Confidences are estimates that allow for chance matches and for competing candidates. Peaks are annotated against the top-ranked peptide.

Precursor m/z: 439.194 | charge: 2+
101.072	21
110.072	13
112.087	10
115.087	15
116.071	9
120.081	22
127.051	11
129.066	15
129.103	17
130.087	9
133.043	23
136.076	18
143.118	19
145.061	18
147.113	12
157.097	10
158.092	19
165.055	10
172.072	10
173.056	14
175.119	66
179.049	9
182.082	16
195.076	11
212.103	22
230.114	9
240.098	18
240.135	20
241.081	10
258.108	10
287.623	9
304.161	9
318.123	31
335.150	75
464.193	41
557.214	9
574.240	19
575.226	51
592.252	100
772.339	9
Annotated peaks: 175.119 -> y1, 335.150 -> y2, 464.193 -> y3, 592.252 -> y4, 173.056 -> b2, 158.092 -> y1-17, 318.123 -> y2-17, 574.240 -> y4-18, 575.226 -> y4-17, 287.623 -> y4-18^2, 145.061 -> a2, 230.114 -> int QE-28, 240.098 -> int QE-18, 258.108 -> int QE, 101.072 -> immonium Q, 112.087 -> immonium R-17, 133.043 -> immonium C(cam)
Candidates:
1) DGIQEC(+57.02)R [confident]
Elemental formula: C33H56N12O14S
Calculated mass: 876.3760 Da
Matched intensity: 64%
Protein match: Acyl-coenzyme A oxidase (Acox3, B7Z028)
Position in protein: 446-452
Precursor neutral mass: 876.373 Da
Residues the ladder does not order: D1-G2

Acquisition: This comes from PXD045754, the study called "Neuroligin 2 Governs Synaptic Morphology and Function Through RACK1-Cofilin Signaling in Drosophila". Organism of origin: Drosophila melanogaster. Conditions of this sample: extract: affinity pull-down. The digest was prepared with trypsin. Mass spectrometer Q Exactive, fragmentation HCD.